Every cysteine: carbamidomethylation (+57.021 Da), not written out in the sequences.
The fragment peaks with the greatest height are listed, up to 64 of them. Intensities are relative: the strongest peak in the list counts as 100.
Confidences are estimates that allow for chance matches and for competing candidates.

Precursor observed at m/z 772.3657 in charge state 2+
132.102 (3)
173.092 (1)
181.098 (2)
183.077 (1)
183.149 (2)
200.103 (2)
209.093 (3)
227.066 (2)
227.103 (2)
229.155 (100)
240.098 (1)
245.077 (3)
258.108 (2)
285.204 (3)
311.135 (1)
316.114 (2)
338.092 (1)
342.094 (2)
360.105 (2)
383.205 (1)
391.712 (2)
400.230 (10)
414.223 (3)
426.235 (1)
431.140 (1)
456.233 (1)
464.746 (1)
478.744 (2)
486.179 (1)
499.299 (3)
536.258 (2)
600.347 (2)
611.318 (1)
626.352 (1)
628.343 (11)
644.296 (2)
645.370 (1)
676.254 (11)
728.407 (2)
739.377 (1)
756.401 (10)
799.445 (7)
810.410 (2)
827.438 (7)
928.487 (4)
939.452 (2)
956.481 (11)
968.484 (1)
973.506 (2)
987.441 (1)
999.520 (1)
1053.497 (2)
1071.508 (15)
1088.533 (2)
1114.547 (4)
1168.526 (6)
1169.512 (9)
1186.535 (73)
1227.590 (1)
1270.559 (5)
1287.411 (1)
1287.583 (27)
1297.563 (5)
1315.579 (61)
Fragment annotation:
y1: 132.102
QA internal: 200.103
EP-H2O internal: 209.093
ED-H2O internal: 227.066
EP internal: 227.103
y2: 229.155
EQ-H2O internal: 240.098
ED internal: 245.077
EQ internal: 258.108
b2: 285.204
AED internal: 316.114
EDD-H2O internal: 342.094
EDD internal: 360.105
b3-NH3: 383.205
b3: 400.230
b7 2+: 414.223
AEDD internal: 431.140
b8 2+: 478.744
b4: 499.299
b9 2+: 536.258
a5: 600.347
b5-NH3: 611.318
b5: 628.343
a6: 728.407
b6-NH3: 739.377
b6: 756.401
a7: 799.445
b7-NH3: 810.410
b7: 827.438
a8: 928.487
b8-NH3: 939.452
b8: 956.481
b9-H2O: 1053.497
b9: 1071.508
b10-H2O: 1168.526
b10-NH3: 1169.512
b10: 1186.535
a11: 1287.583
b11-H2O: 1297.563
b11: 1315.579
First choice: RKDVEQAEDDEPL (99%)
PTMs: none | Formula: C63H102N18O27 | Precursor error: +0.4 ppm | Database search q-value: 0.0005 | From protein: Pescadillo homolog (lpd-7, Q95Y89) | Species: Caenorhabditis elegans

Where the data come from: Organism(s): Caenorhabditis elegans. Proteins were cut into peptides with chymotrypsin.